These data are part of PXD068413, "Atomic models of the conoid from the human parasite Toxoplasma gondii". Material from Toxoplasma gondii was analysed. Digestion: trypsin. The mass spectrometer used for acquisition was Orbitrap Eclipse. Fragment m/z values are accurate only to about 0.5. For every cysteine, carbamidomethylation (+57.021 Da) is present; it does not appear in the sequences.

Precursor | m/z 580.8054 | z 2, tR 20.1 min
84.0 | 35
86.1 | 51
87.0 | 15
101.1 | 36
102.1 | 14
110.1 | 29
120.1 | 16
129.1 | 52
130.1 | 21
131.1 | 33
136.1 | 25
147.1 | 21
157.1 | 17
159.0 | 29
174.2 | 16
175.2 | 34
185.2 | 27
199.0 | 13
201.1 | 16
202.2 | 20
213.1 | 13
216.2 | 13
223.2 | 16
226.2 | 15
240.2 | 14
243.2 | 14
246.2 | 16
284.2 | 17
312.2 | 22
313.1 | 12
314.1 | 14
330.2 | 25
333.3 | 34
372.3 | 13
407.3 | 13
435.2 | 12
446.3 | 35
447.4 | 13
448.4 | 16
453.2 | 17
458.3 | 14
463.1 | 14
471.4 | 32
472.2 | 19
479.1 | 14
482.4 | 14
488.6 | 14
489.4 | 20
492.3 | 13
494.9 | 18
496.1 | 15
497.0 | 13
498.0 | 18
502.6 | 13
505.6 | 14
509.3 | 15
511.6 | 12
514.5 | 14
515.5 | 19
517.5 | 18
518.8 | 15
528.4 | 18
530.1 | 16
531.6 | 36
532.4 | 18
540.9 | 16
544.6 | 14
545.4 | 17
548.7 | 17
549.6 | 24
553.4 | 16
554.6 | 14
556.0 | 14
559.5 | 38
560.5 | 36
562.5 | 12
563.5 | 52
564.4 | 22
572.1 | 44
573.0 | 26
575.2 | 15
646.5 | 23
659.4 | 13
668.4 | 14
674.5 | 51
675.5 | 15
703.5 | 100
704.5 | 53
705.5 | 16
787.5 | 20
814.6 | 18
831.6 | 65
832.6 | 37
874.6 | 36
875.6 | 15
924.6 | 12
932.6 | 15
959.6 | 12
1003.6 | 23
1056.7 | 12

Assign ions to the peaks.
175.2 (y1) | 246.2 (y2) | 333.3 (y3) | 446.3 (y4) | 559.5 (y5) | 646.5 (y6) | 703.5 (y7) | 831.6 (y8) | 959.6 (y9) | 202.2 (b2) | 330.2 (b3) | 458.3 (b4) | 185.2 (b2-NH3) | 312.2 (b3-H2O) | 174.2 (a2) | 572.1 (prec-H2O++) | 86.1 (imm(L/I)) | 447.4 (y4 isotope) | 704.5 (y7 isotope) | 832.6 (y8 isotope)

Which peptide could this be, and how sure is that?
{"NSQQGSLLSAR": 0.99}

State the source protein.
3'-5' exoribonuclease csl4, putative (TGME49_203610, S8F921), residues 24 to 34.